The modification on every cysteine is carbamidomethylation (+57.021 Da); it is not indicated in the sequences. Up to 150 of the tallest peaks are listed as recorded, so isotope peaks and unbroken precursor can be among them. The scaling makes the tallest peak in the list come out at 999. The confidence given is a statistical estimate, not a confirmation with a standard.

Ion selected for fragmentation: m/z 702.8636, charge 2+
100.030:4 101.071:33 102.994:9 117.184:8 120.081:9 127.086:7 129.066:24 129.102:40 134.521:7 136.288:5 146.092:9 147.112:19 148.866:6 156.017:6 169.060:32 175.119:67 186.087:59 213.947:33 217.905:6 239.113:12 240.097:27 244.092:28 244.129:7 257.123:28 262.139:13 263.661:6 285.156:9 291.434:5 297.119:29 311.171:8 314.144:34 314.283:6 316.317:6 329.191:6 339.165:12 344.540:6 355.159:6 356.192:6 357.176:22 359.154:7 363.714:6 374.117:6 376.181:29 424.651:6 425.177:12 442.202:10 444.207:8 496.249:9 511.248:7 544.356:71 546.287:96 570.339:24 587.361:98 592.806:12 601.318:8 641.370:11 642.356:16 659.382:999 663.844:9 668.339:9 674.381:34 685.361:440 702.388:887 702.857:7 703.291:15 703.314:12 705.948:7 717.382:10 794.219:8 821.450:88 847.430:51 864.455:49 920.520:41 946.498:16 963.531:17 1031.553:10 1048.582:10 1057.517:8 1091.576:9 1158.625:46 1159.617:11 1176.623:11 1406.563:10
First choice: GQQQVFK(+43.01)GLNDK
Est. probability: 55%
Alternatives: none found
Fragment ions: 101.071: Imm-Q, 120.081: Imm-F, 129.102: y1-H2O, 147.112: y1, 169.060: b2-NH3, 186.087: b2, 244.129: y2-H2O, 262.139: y2, 297.119: b3-NH3, 314.144: b3, 359.154: y3-NH3, 376.181: y3, 425.177: b4-NH3, 442.202: b4, 546.287: y5, 601.318: y10-H2O++, 717.382: y6, 847.430: y7-NH3, 864.455: y7, 946.498: y8-NH3, 963.531: y8, 1091.576: y9

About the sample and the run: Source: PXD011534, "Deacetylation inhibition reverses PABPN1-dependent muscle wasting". The sample under study is from Mus musculus. Sample details: genotype: PABPN1 knockdown (shRNA); extract: acetyl-lysine peptide enrichment. The peptides come from proteins digested with trypsin. Spectra from Q Exactive.